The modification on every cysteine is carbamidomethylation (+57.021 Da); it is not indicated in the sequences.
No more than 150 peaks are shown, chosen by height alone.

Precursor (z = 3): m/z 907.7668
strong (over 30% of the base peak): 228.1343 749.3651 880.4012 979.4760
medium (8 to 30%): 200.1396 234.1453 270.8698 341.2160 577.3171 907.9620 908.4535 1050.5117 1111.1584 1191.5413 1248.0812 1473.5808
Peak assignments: 234.1453 y2 | 577.3171 y5 | 749.3651 y7 | 880.4012 y8 | 979.4760 y9 | 1050.5117 y10 | 228.1343 b2 | 341.2160 b3 | 200.1396 a2
Best candidate: INLDENSSQLEKDNAAVMGDLTESK
Confidence: fairly high, 90%
PTMs: none
Chemical formula: C111H185N31O46S
Calculated monoisotopic mass: 2720.2811 Da
Matched intensity: 75%
Backbone bonds with an ion: 8 of 24
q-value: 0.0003
From protein: Leucine zipper transcription factor-like protein 1 (TRIADDRAFT_53552, B3RPI2)
Location: 230-254
Neutral mass: 2720.279 Da
Residues whose order the peaks leave open: I1-N2, D4-A15, G19-D20, L21-E23, S24-K25

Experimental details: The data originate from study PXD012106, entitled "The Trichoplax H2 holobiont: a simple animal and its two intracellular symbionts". Species sampled: Trichoplax sp. H2. Sample conditions: material: whole animals. The protease here was trypsin. Instrument used: Q Exactive. Fragmentation used: HCD.